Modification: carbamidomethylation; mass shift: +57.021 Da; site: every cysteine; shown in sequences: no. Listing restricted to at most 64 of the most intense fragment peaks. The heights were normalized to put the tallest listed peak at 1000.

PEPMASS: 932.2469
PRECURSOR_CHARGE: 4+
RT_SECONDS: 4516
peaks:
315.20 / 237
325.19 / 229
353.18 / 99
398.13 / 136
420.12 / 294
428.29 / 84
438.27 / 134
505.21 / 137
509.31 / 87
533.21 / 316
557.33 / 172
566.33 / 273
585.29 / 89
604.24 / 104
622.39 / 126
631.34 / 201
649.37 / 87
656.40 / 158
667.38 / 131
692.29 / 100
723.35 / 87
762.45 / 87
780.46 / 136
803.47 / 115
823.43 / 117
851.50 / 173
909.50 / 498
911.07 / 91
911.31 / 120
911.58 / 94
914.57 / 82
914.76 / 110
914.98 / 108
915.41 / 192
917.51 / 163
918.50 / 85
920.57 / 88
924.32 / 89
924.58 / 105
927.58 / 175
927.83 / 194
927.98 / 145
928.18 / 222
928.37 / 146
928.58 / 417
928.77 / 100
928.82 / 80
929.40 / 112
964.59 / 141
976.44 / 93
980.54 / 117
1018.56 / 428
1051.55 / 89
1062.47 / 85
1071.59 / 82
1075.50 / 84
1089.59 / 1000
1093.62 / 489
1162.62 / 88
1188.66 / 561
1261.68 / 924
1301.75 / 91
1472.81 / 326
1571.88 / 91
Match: AIPVQLQTLEPSSVVDSNEFVGNLVATNFVELAPK
Match confidence: 99%
Could also be: none found
Mods: none | Calculated monoisotopic mass: 3724.9564 Da | Precursor mass error: +0.6 ppm | Intensity explained: 46% | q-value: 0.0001 | Source protein: Sll0180 protein (sll0180, Q55776) | Protein positions: 36-70 | Taxon: Synechocystis sp. | Precursor neutral mass: 3724.958 Da
Explained peaks: 315.20 is y3 | 325.19 is int. PVQ | 428.29 is y4 | 438.27 is int. IPVQ | 509.31 is b5 | 557.33 is y5 | 566.33 is int. PVQLQ | 585.29 is int. PSSVVD | 622.39 is b6 | 656.40 is y6 | 667.38 is int. PVQLQT | 803.47 is y7 | 851.50 is b8 | 917.51 is y8 | 927.98 is prec-NH3++++ | 964.59 is b9 | 1018.56 is y9 | 1071.59 is y10-H2O | 1089.59 is y10 | 1093.62 is b10 | 1188.66 is y11 | 1301.75 is y12 | 1472.81 is y14 | 1571.88 is y15

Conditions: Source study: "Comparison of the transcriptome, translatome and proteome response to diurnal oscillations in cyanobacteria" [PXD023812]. Sample source (organism): Synechocystis sp. PCC 6803 substr. GT-I. Sample details: strain: PCC 6803 substrain GT-I; material: cells; medium: BG-11; setting: turbidostat photobioreactor, artificial day-night light regime, 7% CO2. The sample was digested using trypsin. Instrument: Q Exactive HF; fragmentation: HCD.